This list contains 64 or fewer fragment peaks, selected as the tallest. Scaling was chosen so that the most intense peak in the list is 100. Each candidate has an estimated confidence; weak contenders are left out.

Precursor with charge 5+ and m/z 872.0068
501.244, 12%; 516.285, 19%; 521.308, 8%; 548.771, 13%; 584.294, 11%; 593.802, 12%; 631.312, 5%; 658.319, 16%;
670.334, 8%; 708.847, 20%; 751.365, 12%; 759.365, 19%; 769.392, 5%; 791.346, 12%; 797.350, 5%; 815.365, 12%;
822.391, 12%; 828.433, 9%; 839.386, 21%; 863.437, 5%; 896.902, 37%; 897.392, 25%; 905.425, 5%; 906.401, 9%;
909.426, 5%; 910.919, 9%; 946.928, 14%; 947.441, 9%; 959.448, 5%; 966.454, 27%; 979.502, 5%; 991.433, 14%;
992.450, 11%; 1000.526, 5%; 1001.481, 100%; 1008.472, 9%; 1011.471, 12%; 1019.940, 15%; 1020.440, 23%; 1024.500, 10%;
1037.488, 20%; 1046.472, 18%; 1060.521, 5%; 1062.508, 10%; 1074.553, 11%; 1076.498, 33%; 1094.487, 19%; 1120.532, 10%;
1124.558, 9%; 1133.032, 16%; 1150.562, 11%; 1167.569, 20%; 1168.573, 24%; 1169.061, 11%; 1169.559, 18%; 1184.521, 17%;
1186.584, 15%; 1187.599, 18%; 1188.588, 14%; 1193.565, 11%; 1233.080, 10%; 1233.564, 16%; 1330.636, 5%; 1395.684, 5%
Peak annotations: 501.244: y9²⁺, 516.285: y5, 593.802: y11²⁺, 631.312: y6, 658.319: y12²⁺, 708.847: y13²⁺, 759.365: y14²⁺, 791.346: y7, 822.391: b22³⁺, 839.386: y15²⁺, 896.902: y16²⁺, 897.392: b15-H2O²⁺, 906.401: b15²⁺, 991.433: b17²⁺, 1001.481: y9, 1019.940: b18²⁺, 1020.440: b18²⁺ M+1, 1037.488: y19-H2O²⁺, 1046.472: y19²⁺, 1076.498: b19²⁺, 1094.487: y20-NH3²⁺, 1133.032: b20²⁺, 1150.562: y21-H2O²⁺, 1168.573: b21²⁺, 1169.559: y11-NH3, 1186.584: y11, 1233.080: b22²⁺
Assignment: M(ox)APDWEKLAEEWDGHAVGLIAEVDC(cam)TTEGKPLC(cam)DANGVR
Est. probability: 0.90
Mods: oxidation on M1, carbamidomethylation on C25 and carbamidomethylation on C33; Formula: C186H287N51O64S3; Theoretical neutral mass: 4354.9933 Da; Precursor mass error: +1.0 ppm; Backbone bonds with an ion: 17 of 38; Protein match: Thioredoxin domain-containing protein (PTTT1_LOCUS926, A0A8J9T430); Position in protein: 7-45; Species: Phaeodactylum tricornutum; Precursor neutral mass: 4354.998 Da; Stretches of unproven order: M1-H15, A16-V17, G29-K30, P31-L32, A35-R39

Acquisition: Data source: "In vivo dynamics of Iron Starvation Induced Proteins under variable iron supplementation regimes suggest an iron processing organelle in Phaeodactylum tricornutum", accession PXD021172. The origin of the sample is Phaeodactylum tricornutum. Conditions of this sample: material: cells. Digestion protease: trypsin. Data were collected on Q Exactive Plus.